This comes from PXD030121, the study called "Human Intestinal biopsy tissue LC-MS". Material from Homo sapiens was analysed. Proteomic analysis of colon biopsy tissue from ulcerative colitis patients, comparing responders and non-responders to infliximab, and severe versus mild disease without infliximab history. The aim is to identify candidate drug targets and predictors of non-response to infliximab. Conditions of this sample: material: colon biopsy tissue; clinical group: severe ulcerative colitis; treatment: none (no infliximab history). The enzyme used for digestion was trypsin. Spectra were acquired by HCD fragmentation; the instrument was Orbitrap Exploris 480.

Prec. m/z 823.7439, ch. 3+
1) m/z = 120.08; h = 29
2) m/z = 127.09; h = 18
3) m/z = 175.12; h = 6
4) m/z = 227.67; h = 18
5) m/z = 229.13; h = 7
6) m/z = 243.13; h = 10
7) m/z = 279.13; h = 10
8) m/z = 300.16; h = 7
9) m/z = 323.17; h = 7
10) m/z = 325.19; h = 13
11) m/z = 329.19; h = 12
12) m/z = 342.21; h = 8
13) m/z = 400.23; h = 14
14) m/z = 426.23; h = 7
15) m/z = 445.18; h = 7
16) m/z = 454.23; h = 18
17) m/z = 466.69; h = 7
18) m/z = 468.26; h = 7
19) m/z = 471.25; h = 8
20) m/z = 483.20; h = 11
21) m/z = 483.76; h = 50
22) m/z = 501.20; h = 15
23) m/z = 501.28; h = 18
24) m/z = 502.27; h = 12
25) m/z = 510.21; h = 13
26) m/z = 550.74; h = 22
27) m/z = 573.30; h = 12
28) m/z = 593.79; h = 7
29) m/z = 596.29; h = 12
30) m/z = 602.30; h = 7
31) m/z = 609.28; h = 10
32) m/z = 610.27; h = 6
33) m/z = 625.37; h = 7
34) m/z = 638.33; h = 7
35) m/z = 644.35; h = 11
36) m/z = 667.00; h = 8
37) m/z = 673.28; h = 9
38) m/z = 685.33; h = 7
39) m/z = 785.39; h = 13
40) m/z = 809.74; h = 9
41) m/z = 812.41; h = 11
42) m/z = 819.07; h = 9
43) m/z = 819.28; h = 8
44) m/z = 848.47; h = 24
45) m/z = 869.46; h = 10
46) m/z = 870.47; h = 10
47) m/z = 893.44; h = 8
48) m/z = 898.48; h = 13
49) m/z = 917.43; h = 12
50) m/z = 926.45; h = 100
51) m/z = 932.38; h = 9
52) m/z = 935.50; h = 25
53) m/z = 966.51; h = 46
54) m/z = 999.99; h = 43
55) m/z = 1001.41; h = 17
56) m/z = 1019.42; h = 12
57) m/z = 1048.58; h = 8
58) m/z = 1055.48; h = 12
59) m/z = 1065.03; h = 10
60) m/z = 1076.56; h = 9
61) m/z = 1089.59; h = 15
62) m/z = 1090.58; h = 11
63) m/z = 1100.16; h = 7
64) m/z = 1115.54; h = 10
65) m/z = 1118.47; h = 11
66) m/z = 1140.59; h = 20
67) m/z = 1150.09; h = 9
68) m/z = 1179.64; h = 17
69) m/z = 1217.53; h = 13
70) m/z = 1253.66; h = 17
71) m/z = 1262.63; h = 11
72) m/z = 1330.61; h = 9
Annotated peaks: y16²⁺ 926.45; y17²⁺ 999.99; immonium F 120.08; y8 935.50; y7 848.47; y4 501.28; b4-NH3 454.23; y10 1179.64; y3 400.23; b3-NH3 325.19; y14²⁺ 812.41; internal PMTDLD 673.28; y9 1048.58; b4 471.25; b3 342.21; b2 229.13; y8²⁺ 468.26; internal GLE 300.16; y5 638.33; y1 175.12
Possible peptides:
1. K(carb)GLEFPMTDLDMLSPIHTPQR | probable, 85%
2. anything else | unlikely, 15%
PTMs: carbamylation on K1; Molecular formula: C108H173N29O33S2; Source protein: Target of Myb1 membrane trafficking protein (TOM1, O60784); Protein positions: 147-167